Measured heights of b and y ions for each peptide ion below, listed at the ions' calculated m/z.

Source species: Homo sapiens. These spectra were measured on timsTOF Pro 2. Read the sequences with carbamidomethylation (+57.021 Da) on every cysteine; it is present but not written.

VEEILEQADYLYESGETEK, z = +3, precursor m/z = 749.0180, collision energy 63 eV
(229.118, 34)[b2] (276.155, 42)[y2] (358.161, 100)[b3] (377.203, 36)[y3] (471.245, 28)[b4] (506.246, 35)[y4] (563.267, 17)[y5] (584.329, 42)[b5]
(650.299, 53)[y6] (713.372, 22)[b6] (779.342, 39)[y7] (841.430, 20)[b7] (912.467, 16)[b8] (942.405, 94)[y8] (1027.494, 18)[b9] (1055.489, 43)[y9]
(1190.558, 4)[b10] (1218.552, 15)[y10] (1333.579, 23)[y11] (1404.617, 19)[y12] (1532.675, 9)[y13]

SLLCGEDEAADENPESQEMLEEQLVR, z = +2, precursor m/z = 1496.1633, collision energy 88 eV
(274.187, 24)[y2] (314.207, 34)[b3] (387.271, 43)[y3] (474.238, 41)[b4] (515.330, 100)[y4] (531.260, 18)[b5] (644.373, 31)[y5] (660.302, 32)[b6]
(773.415, 36)[y6] (775.329, 40)[b7] (886.499, 25)[y7] (904.372, 28)[b8] (975.409, 34)[b9] (1017.540, 12)[y8] (1046.446, 23)[b10] (1146.582, 13)[y9]
(1161.473, 21)[b11] (1274.641, 16)[y10] (1290.515, 14)[b12] (1361.673, 20)[y11] (1404.558, 27)[b13] (1490.716, 20)[y12] (1501.611, 7)[b14] (1587.768, 30)[y13]
(1630.654, 16)[b15] (1701.811, 14)[y14] (1830.854, 32)[y15] (1845.744, 22)[b17] (1945.881, 24)[y16] (1974.787, 13)[b18]

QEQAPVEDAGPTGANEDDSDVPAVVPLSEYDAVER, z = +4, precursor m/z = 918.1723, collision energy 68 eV
(258.108, 19)[b2] (304.162, 18)[y2] (386.167, 22)[b3] (403.230, 12)[y3] (441.204, 78)[y7^2] (457.204, 81)[b4] (474.267, 100)[y4] (484.720, 34)[y8^2]
(541.262, 14)[y9^2] (554.257, 22)[b5] (589.294, 41)[y5] (589.788, 55)[y10^2] (639.322, 30)[y11^2] (653.325, 35)[b6] (688.856, 17)[y12^2] (752.357, 42)[y6]
(772.901, 20)[y14^2] (782.368, 27)[b7] (822.436, 18)[y15^2] (881.400, 52)[y7] (897.395, 16)[b8] (968.432, 36)[y8] (1025.453, 34)[b10] (1081.516, 17)[y9]
(1122.506, 13)[b11] (1178.569, 98)[y10] (1223.554, 3)[b12] (1277.637, 25)[y11] (1280.575, 8)[b13] (1323.114, 25)[y25^2] (1351.612, 9)[b14] (1351.625, 15)[y26^2]
(1376.706, 17)[y12] (1447.743, 12)[y13] (1465.655, 19)[b15] (1544.796, 25)[y14] (1594.698, 13)[b16]